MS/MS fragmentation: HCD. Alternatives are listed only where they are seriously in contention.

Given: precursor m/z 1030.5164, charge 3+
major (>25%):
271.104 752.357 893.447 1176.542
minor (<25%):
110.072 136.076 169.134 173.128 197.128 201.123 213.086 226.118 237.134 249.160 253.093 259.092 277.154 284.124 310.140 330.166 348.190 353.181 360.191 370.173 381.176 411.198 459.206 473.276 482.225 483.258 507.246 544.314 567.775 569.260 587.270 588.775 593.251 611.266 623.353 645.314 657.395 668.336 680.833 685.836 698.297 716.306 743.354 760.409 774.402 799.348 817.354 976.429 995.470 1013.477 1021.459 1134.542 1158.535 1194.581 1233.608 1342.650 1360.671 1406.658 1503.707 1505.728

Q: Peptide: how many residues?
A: The peptide has 29 residues.

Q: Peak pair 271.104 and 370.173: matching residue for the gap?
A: The two peaks differ by 99.069; this matches valine (V), residue mass 99.068.

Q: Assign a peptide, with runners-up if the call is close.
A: TVEEGAETPVYLALLPPDATEPQGQLVHD, 0.99

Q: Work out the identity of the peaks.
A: Imm-H 110.072 | Imm-Y 136.076 | internal-PV-CO 169.134 | a2 173.128 | internal-PV 197.128 | b2 201.123 | internal-PD 213.086 | internal-PQ 226.118 | internal-VH 237.134 | internal-YL-CO 249.160 | y2-H2O 253.093 | internal-EE 259.092 | y2 271.104 | internal-YL 277.154 | internal-PDA 284.124 | internal-PPD 310.140 | b3 330.166 | internal-YLA 348.190 | internal-PVY 360.191 | y3 370.173 | internal-PPDA 381.176 | internal-PQGQ 411.198 | b4 459.206 | internal-PVYL 473.276 | internal-PPDAT 482.225 | y4 483.258 | internal-PVYLA 544.314 | b6-H2O 569.260 | b6 587.270 | internal-PPDATE 611.266 | internal-PQGQLV 623.353 | internal-PVYLAL 657.395 | y6 668.336 | b7-H2O 698.297 | b7 716.306 | y14-H2O++ 743.354 | y14++ 752.357 | b8-H2O 799.348 | b8 817.354 | y8 893.447 | b10-H2O 995.470 | b10 1013.477 | b11-H2O 1158.535 | b11 1176.542 | y11 1194.581 | b13-H2O 1342.650 | b13 1360.671 | y13 1406.658 | y14 1503.707

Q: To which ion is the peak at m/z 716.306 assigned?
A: For m/z 716.306, the assignment is b7: the first 7 residues (TVEEGAE), charge 1+.

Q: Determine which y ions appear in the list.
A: y2, y3, y4, y6, y8, y11, y13 and y14.

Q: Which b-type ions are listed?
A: b2, b3, b4, b6, b7, b8, b10, b11 and b13.

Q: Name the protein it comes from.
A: Carbonyl reductase [NADPH] 3 (CBR3, O75828), residues 243 to 271.